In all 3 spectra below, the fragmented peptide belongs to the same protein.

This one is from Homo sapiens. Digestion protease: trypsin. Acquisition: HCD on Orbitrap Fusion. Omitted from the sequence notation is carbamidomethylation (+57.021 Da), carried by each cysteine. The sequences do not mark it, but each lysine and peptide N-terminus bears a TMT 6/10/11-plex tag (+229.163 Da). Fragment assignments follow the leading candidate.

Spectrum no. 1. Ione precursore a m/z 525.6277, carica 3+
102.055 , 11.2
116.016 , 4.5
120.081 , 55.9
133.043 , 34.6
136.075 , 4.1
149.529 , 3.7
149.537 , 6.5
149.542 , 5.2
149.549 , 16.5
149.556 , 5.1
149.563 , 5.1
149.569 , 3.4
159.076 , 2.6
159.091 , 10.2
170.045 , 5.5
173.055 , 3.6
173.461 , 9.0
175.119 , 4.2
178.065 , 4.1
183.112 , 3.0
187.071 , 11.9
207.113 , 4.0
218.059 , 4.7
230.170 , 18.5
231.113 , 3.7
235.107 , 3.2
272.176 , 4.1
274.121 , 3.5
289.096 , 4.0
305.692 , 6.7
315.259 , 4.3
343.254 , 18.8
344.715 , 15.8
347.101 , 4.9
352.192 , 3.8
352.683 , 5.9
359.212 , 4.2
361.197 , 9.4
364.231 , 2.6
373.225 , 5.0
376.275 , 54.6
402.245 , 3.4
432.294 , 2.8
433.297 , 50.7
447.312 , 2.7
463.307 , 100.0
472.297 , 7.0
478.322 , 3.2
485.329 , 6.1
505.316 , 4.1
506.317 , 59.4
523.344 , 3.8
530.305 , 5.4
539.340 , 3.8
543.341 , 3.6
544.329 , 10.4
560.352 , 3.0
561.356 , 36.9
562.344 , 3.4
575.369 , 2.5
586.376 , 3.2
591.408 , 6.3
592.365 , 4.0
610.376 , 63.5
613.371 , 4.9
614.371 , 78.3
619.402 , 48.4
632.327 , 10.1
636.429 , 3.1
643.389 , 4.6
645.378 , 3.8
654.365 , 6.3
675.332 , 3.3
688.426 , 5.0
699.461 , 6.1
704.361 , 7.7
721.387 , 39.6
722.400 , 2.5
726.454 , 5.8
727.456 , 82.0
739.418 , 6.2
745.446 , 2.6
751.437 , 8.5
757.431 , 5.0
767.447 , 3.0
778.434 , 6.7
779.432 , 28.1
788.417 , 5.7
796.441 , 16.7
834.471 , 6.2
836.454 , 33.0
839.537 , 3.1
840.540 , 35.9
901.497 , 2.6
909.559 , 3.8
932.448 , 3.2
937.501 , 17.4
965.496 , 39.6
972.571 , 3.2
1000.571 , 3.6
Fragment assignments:
376.275 → y1
463.307 → y2
610.376 → y3
305.692 → y3++
739.418 → y4
796.441 → y5
343.254 → b1
506.317 → b2
619.402 → b3
779.432 → b4
836.454 → b5
965.496 → b6
592.365 → y3-H2O
778.434 → y5-H2O
315.259 → a1
478.322 → a2
591.408 → a3
751.437 → a4
937.501 → a6
159.076 → internal GE-CO
187.071 → internal GE
207.113 → internal FS-CO
218.059 → internal CG
235.107 → internal FS
274.121 → internal LC
347.101 → internal CGE
102.055 → imm E
120.081 → imm F
133.043 → imm C(cam)
136.075 → imm Y
230.170 → tag ion
Best match: LYLCGEFSK
How sure: 99%

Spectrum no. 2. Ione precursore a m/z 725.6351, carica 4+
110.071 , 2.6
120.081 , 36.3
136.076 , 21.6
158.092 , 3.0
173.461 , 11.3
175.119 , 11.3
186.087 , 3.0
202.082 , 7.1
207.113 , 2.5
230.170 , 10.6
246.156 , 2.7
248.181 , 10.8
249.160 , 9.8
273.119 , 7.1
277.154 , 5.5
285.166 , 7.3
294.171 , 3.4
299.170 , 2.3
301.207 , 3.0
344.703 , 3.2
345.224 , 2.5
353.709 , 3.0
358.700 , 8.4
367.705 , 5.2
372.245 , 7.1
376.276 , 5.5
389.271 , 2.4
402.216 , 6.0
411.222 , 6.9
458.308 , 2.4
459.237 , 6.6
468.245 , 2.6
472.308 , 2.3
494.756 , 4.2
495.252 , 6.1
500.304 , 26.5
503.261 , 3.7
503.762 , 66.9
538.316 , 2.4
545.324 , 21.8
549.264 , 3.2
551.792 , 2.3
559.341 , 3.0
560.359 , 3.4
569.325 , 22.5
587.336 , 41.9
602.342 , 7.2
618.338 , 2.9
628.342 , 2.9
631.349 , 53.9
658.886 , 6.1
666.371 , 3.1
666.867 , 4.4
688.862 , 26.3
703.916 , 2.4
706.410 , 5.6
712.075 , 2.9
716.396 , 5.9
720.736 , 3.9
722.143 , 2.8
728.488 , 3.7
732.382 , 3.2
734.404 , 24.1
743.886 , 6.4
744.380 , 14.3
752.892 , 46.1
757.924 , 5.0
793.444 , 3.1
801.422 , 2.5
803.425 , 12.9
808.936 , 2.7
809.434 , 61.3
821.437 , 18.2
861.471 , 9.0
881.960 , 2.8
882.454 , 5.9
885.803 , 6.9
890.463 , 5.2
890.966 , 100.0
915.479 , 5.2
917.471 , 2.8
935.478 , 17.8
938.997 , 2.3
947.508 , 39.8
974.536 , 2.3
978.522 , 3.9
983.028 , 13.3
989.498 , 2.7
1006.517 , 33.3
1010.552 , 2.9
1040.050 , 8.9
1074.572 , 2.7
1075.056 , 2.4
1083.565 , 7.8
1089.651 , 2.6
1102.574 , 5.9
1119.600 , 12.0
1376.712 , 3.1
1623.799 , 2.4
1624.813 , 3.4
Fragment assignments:
175.119 → y1
246.156 → y2
345.224 → y3
458.308 → y4
618.338 → y5
732.382 → y6
1089.651 → y7
545.324 → y7++
631.349 → y9++
1376.712 → y10
688.862 → y10++
752.892 → y11++
809.434 → y12++
890.966 → y13++
947.508 → y14++
983.028 → y15++
1040.050 → y16++
1083.565 → y17++
301.207 → b1
372.245 → b2
500.304 → b3
587.336 → b4
734.404 → b5
821.437 → b6
935.478 → b7
1006.517 → b8
1119.600 → b9
158.092 → y1-NH3
743.886 → y11-H2O++
744.380 → y11-NH3++
881.960 → y13-H2O++
882.454 → y13-NH3++
938.997 → y14-NH3++
1075.056 → y17-NH3++
569.325 → b4-H2O
716.396 → b5-H2O
803.425 → b6-H2O
917.471 → b7-H2O
989.498 → b8-NH3
1102.574 → b9-NH3
472.308 → a3
559.341 → a4
706.410 → a5
793.444 → a6
978.522 → a8
186.087 → internal NA
202.082 → internal SN
249.160 → internal LY-CO
273.119 → internal SNA
277.154 → internal LY
299.170 → internal NAL
120.081 → imm F
136.076 → imm Y
230.170 → tag ion
Best match: AAQSFSNALYLQDGDKNCLVAR
How sure: 99%

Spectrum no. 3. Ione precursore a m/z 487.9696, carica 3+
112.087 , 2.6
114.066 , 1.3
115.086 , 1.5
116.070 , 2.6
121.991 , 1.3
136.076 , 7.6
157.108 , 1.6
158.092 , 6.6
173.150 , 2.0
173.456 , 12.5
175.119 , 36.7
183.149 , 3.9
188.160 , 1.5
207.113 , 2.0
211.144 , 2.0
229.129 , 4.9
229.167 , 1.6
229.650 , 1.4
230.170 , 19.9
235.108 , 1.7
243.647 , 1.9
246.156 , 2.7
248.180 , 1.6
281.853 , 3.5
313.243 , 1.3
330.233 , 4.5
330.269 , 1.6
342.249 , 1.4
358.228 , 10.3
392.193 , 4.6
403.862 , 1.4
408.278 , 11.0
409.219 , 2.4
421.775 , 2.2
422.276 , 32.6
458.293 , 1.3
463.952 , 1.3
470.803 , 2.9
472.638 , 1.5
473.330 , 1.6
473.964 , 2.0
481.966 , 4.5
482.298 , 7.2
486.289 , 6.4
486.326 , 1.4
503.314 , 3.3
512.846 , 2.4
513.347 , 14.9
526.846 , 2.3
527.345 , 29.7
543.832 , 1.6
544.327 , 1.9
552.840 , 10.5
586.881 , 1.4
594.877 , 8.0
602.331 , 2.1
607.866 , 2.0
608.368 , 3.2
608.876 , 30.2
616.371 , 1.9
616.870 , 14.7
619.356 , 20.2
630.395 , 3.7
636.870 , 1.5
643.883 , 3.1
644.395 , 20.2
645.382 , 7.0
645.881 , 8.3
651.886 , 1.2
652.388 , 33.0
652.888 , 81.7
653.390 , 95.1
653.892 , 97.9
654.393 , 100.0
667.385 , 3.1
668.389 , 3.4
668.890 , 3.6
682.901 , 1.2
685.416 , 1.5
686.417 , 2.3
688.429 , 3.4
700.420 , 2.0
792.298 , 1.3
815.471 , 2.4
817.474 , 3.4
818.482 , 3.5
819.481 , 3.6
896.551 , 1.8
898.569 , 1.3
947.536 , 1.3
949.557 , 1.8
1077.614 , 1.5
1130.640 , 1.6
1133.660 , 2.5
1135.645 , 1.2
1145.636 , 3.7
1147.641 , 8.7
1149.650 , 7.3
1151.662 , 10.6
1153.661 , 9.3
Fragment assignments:
175.119 → y1
246.156 → y2
409.219 → y3
619.356 → y5
552.840 → y7++
358.228 → b1
486.289 → b2
422.276 → b3++
470.803 → b4++
527.345 → b5++
608.876 → b6++
644.395 → b7++
157.108 → y1-H2O
158.092 → y1-NH3
229.129 → y2-NH3
392.193 → y3-NH3
602.331 → y5-NH3
544.327 → y7-NH3++
330.233 → a1
458.293 → a2
481.966 → parent-H2O+++
482.298 → parent-NH3+++
112.087 → imm R-NH3
136.076 → imm Y
230.170 → tag ion
Best match: QQKPIYAR
How sure: 99%

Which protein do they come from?
Outer dynein arm-docking complex subunit 4 (ODAD4, Q96NG3).

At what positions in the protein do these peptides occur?
LYLCGEFSK (23-31), AAQSFSNALYLQDGDKNCLVAR (32-53), QQKPIYAR (241-248).

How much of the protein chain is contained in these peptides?
39 of 672 residues; coverage 6%.